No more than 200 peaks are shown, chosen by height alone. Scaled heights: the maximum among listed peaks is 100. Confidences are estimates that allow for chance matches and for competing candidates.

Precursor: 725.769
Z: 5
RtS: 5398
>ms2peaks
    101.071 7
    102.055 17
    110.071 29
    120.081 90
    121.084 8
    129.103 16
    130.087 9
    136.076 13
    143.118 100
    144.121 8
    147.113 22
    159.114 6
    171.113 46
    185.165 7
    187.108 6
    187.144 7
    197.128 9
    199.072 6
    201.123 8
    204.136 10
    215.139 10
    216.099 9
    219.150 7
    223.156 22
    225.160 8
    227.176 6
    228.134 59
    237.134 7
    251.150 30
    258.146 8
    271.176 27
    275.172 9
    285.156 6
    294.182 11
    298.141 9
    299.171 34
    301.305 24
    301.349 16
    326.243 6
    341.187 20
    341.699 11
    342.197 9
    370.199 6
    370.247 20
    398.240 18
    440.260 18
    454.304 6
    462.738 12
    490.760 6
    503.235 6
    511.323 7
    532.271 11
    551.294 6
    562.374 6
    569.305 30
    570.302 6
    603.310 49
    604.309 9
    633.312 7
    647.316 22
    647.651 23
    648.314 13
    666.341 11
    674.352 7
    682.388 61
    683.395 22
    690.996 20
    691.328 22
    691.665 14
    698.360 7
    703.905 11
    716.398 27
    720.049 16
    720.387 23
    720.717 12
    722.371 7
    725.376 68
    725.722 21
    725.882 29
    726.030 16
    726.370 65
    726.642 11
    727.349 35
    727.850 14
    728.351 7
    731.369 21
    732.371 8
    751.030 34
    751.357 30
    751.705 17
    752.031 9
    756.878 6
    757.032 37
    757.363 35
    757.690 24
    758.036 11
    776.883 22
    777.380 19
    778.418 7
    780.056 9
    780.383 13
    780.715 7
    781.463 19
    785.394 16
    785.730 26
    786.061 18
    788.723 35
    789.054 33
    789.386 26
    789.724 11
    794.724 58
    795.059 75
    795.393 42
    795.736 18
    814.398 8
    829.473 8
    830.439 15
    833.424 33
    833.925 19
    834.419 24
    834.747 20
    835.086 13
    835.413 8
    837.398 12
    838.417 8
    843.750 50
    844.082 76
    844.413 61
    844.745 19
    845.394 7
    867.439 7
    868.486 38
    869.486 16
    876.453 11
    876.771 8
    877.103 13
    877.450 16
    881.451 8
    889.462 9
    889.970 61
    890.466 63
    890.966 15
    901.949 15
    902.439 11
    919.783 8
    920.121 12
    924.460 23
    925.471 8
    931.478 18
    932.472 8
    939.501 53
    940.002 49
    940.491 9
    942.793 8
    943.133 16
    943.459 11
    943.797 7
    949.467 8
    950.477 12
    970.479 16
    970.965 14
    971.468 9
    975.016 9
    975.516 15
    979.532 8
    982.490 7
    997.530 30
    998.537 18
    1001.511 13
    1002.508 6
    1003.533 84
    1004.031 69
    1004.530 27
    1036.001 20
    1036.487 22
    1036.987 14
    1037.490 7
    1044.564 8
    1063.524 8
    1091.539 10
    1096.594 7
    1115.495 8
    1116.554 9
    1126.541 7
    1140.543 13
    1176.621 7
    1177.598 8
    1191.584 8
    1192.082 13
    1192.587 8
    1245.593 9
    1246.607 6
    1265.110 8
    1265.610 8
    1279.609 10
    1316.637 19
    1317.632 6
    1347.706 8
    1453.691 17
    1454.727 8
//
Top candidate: HIHDEGLRATSNLTQEHMPTLFVESVLEVHGK, secure, 99%
Formula: C158H250N46O50S | Intensity explained: 36% | Cleavages seen: 17 of 31 | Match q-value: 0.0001 | Protein: Cullin-2 (Cul2, Q9D4H8) | Taxon: Mus musculus | Neutral mass: 3623.809 Da
Identified fragments: 147.113 is y1 | 204.136 is y2 | 440.260 is y4 | 569.305 is y5 | 285.156 is y5^2+ | 682.388 is y6 | 341.699 is y6^2+ | 228.134 is y6^3+ | 781.463 is y7 | 868.486 is y8 | 997.530 is y9 | 1096.594 is y10 | 698.360 is y31^5+ | 251.150 is b2 | 503.235 is b4 | 901.949 is b16^2+ | 970.479 is b17^2+ | 647.316 is b17^3+ | 1036.001 is b18^2+ | 690.996 is b18^3+ | 757.032 is b20^3+ | 1191.584 is b21^2+ | 794.724 is b21^3+ | 1265.110 is b22^2+ | 843.750 is b22^3+ | 876.771 is b23^3+ | 919.783 is b24^3+ | 129.103 is y1-H2O | 130.087 is y1-NH3 | 187.108 is y2-NH3 | 551.294 is y5-H2O | 490.760 is y9-NH3^2+ | 370.199 is b3-H2O | 1126.541 is b20-NH3^2+ | 223.156 is a2 | 722.371 is parent-NH3^5+ | 101.071 is imm(Q) | 102.055 is imm(E) | 110.071 is imm(H) | 120.081 is imm(F) | 121.084 is imm(F) isotope | 342.197 is y6^2+ isotope | 647.651 is b17^3+ isotope | 683.395 is y6 isotope | 691.328 is b18^3+ isotope | 691.665 is b18^3+ 2nd isotope | 757.363 is b20^3+ isotope | 757.690 is b20^3+ 2nd isotope | 795.059 is b21^3+ isotope | 795.393 is b21^3+ 2nd isotope | 844.082 is b22^3+ isotope | 844.413 is b22^3+ 2nd isotope | 844.745 is b22^3+ 3rd isotope | 869.486 is y8 isotope | 877.103 is b23^3+ isotope | 920.121 is b24^3+ isotope | 998.537 is y9 isotope | 1192.082 is b21^2+ isotope | 1192.587 is b21^2+ 2nd isotope | 1265.610 is b22^2+ isotope

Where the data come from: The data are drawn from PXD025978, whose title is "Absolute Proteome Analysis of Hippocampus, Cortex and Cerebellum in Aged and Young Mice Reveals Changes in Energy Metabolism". Species: Mus musculus. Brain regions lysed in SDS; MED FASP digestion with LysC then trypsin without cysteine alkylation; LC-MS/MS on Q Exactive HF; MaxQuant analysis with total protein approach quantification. The sample: strain: C57BL/10J; extract: SDS lysate, MED FASP LysC and trypsin digest. Peptides were generated by digestion with trypsin. Note that the data were acquired on Q Exactive HF with HCD fragmentation.